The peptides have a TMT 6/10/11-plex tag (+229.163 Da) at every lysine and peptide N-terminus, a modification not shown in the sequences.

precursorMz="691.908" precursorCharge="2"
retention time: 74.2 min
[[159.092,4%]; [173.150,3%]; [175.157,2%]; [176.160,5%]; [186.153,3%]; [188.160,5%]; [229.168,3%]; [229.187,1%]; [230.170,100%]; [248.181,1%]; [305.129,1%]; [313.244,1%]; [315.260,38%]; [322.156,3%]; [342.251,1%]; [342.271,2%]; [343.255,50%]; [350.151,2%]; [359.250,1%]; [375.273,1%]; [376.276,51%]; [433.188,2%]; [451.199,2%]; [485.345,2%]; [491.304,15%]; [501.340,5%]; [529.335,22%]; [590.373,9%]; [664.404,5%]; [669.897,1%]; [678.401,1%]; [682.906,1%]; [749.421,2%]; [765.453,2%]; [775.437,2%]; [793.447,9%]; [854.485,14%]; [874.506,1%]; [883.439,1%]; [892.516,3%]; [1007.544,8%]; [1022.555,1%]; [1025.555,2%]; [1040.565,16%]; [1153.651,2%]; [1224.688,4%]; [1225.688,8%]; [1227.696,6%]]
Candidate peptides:
  IWYTVDK - almost certain
Monoisotopic mass: 1381.8011 Da
Explained intensity: 86%
Cleavages seen: 5 of 6
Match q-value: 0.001
Ion assignments: intact tag 230.17; y1 376.28; b1 343.26; a1 315.26; b2 529.34; y6 1040.57; y2 491.30; y5 854.49; y3 590.37; b4 793.45; b6 1007.54; a2 501.34; a3 664.40; imm(W) 159.09; internal-WY-CO 322.16; b5 892.52; internal-WY 350.15; b4-H2O 775.44; internal-WYT 451.20; internal-WYT-H2O 433.19; a4 765.45; b5-H2O 874.51; precursor-H2O++ 682.91; y1-NH3 359.25; y6-H2O 1022.56

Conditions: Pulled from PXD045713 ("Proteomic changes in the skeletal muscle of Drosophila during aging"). Organism(s): Drosophila melanogaster. Sample details: run type: fraction series; strain: w1118; material: thorax (skeletal muscle), male; mixed conditions: age 1 week and 8 weeks; fraction: 11. Peptides were generated by digestion with trypsin. Fragmentation was carried out by HCD, with Orbitrap Fusion as the instrument.